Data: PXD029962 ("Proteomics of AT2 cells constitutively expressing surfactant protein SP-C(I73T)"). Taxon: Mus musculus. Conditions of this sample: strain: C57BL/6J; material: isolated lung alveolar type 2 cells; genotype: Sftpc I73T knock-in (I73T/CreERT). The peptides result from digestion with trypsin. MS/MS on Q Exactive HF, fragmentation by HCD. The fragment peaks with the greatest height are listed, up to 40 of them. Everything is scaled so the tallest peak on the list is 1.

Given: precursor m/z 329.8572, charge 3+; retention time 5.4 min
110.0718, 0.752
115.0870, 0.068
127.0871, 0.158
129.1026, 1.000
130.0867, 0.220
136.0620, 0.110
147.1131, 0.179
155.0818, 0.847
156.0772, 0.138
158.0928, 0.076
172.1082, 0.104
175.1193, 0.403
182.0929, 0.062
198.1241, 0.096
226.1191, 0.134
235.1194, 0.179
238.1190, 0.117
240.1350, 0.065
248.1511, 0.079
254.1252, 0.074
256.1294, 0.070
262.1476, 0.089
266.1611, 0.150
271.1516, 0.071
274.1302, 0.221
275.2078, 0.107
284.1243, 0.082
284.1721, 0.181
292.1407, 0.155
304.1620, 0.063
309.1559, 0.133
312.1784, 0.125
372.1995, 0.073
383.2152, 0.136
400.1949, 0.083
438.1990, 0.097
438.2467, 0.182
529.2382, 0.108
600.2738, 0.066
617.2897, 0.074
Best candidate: KKLEGGAER
Conf.: good
Other contenders: none in contention
Modified residues: none
Chemical formula: C41H74N14O14
Error: -1.1 ppm
Intensity explained: 23%
Bonds covered: 3 of 8
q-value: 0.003
Protein's organism: Mus musculus
Order taken from the database: L3-A7
Fragment matches:
129.1026,b2(2+)
158.0928,y1-NH3
175.1193,y1
304.1620,y2
600.2738,y6-H2O